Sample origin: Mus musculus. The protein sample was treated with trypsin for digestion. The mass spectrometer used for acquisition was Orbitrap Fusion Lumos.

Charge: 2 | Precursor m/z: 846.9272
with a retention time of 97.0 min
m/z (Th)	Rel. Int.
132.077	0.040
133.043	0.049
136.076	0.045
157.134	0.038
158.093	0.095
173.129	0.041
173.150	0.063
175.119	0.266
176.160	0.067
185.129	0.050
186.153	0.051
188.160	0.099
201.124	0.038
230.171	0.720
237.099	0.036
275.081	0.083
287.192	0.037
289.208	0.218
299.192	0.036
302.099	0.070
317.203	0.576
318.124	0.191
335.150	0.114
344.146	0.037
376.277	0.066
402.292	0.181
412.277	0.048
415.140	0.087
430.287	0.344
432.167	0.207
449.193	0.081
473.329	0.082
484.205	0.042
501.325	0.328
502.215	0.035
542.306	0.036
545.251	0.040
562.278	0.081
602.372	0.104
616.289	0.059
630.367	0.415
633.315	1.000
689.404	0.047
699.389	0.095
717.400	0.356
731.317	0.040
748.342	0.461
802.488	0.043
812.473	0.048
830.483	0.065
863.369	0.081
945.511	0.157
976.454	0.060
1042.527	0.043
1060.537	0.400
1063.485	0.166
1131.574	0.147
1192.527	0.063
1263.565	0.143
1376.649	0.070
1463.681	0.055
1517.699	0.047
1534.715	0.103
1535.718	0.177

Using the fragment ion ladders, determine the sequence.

The 2+ precursor ion, m/z 846.9272, has neutral mass 1691.840 Da.

The y series is read from the C-terminus and starts from water plus a proton (19.018):
y1 175.119: +156.101 = R
y2 335.150: +160.031 = C(+57.02)
y3 449.193: +114.043 = N
y4 562.278: +113.085 = L/I
y5 633.315: +71.037 = A
y6 748.342: +115.027 = D
y7 863.369: +115.027 = D
y8 976.454: +113.085 = L/I
y9 1063.485: +87.031 = S
y10 1192.527: +129.042 = E
y11 1263.565: +71.038 = A
y12 1376.649: +113.084 = L/I
What remains between the final y ion and the whole peptide (MH+)? 316.20 = S with the terminal +229.16

In the b series, reading runs from the N-terminus and begins at a proton (1.007):
b1 317.203: +316.196 = S with the terminal +229.16
b2 430.287: +113.084 = L/I
b3 501.325: +71.038 = A
b4 630.367: +129.042 = E
b5 717.400: +87.033 = S
b6 830.483: +113.083 = L/I
b7 945.511: +115.028 = D
b8 1060.537: +115.026 = D
b9 1131.574: +71.037 = A

We match the spectrum to [TMT6plex]-SLAESIDDALNC[Carbamidomethyl]R, calculated mass 1691.835 Da. The mass differences alone cannot distinguish L from I.

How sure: 99%
Marked peaks:
* 133.043 = Imm-C(cam)
* 157.134 = int. LA-CO
* 158.093 = y1-NH3+
* 173.129 = int. SI-CO
* 175.119 = y1+
* 185.129 = int. LA
* 201.124 = int. SI
* 230.171 = intact tag
* 275.081 = int. NC[Carbamidomethyl]
* 289.208 = a1+
* 302.099 = int. DDA
* 317.203 = b1+
* 318.124 = y2-NH3+
* 335.150 = y2+
* 344.146 = int. IDD
* 402.292 = a2+
* 412.277 = b2-H2O+
* 430.287 = b2+
* 432.167 = y3-NH3+
* 449.193 = y3+
* 473.329 = a3+
* 501.325 = b3+
* 545.251 = y4-NH3+
* 562.278 = y4+
* 602.372 = a4+
* 616.289 = y5-NH3+
* 630.367 = b4+
* 633.315 = y5+
* 689.404 = a5+
* 699.389 = b5-H2O+
* 717.400 = b5+
* 731.317 = y6-NH3+
* 748.342 = y6+
* 802.488 = a6+
* 812.473 = b6-H2O+
* 830.483 = b6+
* 863.369 = y7+
* 945.511 = b7+
* 976.454 = y8+
* 1042.527 = b8-H2O+
* 1060.537 = b8+
* 1063.485 = y9+
* 1131.574 = b9+
* 1192.527 = y10+
* 1263.565 = y11+
* 1376.649 = y12+